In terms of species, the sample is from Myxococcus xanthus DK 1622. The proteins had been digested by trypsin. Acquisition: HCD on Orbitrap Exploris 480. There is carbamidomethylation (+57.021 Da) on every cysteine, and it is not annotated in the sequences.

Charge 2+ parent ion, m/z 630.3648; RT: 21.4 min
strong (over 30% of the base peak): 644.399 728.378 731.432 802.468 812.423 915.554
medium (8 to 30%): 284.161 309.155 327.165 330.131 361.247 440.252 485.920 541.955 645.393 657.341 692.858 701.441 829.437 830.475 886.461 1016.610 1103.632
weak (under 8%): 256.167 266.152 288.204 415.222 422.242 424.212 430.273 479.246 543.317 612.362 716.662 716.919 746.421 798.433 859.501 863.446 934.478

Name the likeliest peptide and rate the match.
GVSTLASPSVITK (0.99)

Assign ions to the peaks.
* 266.152 = internal PSV-H2O
* 284.161 = internal PSV
* 327.165 = b4-H2O
* 361.247 = y3
* 440.252 = b5-H2O
* 543.317 = y11-H2O²⁺
* 644.399 = y6
* 731.432 = y7
* 802.468 = y8
* 915.554 = y9
* 1016.610 = y10
* 1103.632 = y11

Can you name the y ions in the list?
y3, y6, y7, y8, y9, y10 and y11.

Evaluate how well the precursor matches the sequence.
The calculated m/z equals 630.3639; accordingly, the error equals +1.4 ppm.

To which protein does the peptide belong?
Glycosyl transferase, group 2 family protein (MXAN_5367, Q1D1F6), residues 209 to 221.